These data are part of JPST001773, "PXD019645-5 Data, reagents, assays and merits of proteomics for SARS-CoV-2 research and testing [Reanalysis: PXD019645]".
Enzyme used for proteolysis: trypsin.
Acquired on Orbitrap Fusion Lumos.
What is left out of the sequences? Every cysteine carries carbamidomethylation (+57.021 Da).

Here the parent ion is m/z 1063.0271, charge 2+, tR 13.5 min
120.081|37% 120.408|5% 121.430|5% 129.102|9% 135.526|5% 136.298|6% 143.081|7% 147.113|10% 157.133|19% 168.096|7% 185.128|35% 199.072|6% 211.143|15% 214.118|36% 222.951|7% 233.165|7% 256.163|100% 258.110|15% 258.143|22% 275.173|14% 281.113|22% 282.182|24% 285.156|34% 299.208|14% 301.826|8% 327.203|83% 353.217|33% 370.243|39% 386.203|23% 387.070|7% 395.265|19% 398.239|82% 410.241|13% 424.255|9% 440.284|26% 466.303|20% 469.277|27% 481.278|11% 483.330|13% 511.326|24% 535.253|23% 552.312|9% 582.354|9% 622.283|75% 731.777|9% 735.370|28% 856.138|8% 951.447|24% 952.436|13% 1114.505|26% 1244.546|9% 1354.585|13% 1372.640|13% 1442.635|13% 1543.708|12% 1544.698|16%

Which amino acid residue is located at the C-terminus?
Lysine [K].

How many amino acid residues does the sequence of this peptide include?
Its length is 20 residues.

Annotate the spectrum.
{"129.102": "y1-H2O", "143.081": "AA internal", "147.113": "y1", "157.133": "a2", "185.128": "b2", "214.118": "AAA internal", "256.163": "b3", "258.110": "QE internal", "258.143": "y2-NH3", "275.173": "y2", "299.208": "a4", "327.203": "b4", "370.243": "a5", "386.203": "y3-H2O", "398.239": "b5", "483.330": "a6", "511.326": "b6", "535.253": "y4", "582.354": "b7", "622.283": "y5", "735.370": "y6", "951.447": "y8", "1114.505": "y9", "1354.585": "y11-NH3", "1442.635": "y12", "1543.708": "y13"}

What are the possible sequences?
1. ALAAALATAQEYSEISMEQK, 0.99

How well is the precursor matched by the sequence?
Error in ppm: -0.6 (calculated m/z 1063.0277).

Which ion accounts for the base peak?
Identity of m/z 256.163: b3 - the first 3 residues (ALA), charge 1+.